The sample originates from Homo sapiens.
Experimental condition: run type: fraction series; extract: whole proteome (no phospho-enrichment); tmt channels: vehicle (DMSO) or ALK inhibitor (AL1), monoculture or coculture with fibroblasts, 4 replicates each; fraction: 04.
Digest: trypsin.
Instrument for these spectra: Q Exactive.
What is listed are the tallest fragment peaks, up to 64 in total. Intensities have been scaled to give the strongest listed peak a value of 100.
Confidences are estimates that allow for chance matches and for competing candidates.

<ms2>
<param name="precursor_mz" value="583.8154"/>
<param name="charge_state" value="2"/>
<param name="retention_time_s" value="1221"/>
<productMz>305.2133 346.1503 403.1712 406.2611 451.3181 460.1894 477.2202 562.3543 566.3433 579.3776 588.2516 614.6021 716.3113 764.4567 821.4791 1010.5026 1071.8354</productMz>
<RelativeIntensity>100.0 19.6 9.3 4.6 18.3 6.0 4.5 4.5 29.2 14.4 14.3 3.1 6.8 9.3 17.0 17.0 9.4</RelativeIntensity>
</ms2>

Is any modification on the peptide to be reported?
Yes: acetylation on the N-terminus and a TMTpro tag on K8.

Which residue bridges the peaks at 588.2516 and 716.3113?
The residue mass of glutamine (Q) is 128.0586, which matches the gap of 128.0597.

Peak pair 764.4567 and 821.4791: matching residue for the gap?
Measured gap 57.0224 versus residue mass 57.0215: a match to glycine (G).

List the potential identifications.
[+42.0106]-MATGGQQK[+304.2071] (90%)

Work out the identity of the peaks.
{"cleaved tag": 305.2133, "y1": 451.3181, "y5": 821.4791, "y2": 579.3776, "b6": 588.2516, "y4": 764.4567, "b4": 403.1712, "b7": 716.3113, "b5": 460.1894, "y2-17": 562.3543}

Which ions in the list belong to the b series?
b4, b5, b6 and b7.

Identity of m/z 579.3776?
m/z 579.3776 = y2; the last 2 residues (QK), charge 1+.

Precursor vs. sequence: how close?
The calculated value is m/z 583.8116, and the resulting error is +6.6 ppm.

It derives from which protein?
Solute carrier family 25 member 33 (SLC25A33, Q9BSK2), residues 1 to 8.